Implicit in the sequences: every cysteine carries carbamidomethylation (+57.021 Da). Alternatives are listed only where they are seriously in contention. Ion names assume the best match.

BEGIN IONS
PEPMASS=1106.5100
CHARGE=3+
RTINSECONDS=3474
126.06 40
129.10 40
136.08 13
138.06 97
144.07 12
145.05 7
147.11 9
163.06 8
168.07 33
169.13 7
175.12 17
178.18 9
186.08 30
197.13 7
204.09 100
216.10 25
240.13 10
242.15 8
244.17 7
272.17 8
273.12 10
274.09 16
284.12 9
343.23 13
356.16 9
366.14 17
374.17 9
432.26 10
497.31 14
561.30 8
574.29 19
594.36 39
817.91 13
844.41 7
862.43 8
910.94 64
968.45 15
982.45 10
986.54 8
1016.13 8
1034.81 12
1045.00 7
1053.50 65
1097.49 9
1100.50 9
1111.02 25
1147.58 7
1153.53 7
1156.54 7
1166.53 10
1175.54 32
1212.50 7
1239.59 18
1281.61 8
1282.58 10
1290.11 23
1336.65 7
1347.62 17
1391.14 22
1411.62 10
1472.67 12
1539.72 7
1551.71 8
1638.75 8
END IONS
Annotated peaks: 175.12 is y1, 432.26 is y4, 561.30 is y5, 862.43 is y8, 1147.58 is y10, 574.29 is y10²⁺, 817.91 is y15²⁺, 910.94 is y17²⁺, 1053.50 is y20²⁺, 1111.02 is y21²⁺, 1175.54 is y22²⁺, 1239.59 is y23²⁺, 1290.11 is y24²⁺, 1347.62 is y25²⁺, 1391.14 is y26²⁺, 1472.67 is y27²⁺, 1551.71 is y29²⁺, 1034.81 is y29³⁺, 216.10 is b2, 273.12 is b3, 374.17 is b4, 1212.50 is b11, 844.41 is y8-H2O, 1045.00 is y20-NH3²⁺, 1166.53 is y22-H2O²⁺, 1281.61 is y24-NH3²⁺, 356.16 is b4-H2O, 1100.50 is precursor-H2O³⁺, 136.08 is Imm-Y
Top candidate: SQGTYSDTKEN[+0.9840]GIN[+0.9840]GELTSADRETAEEVSAR
Estimated confidence: firm, 99%
Modifications: deamidation on N11 and deamidation on N14 | Precursor mass error: +8.0 ppm | Explained intensity: 43% | Bonds covered: 17 of 30 | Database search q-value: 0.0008 | Species: Mus musculus | Observed mass: 3316.508 Da | Stretches of unproven order: S1-Q2, G12-N14, G15-E16, L17-D21, R22-E23, T24-E26, V28-A30

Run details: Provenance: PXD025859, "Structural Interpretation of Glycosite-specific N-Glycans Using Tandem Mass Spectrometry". The protease used was trypsin. The instrument was Orbitrap Fusion Lumos, and the fragmentation method was HCD.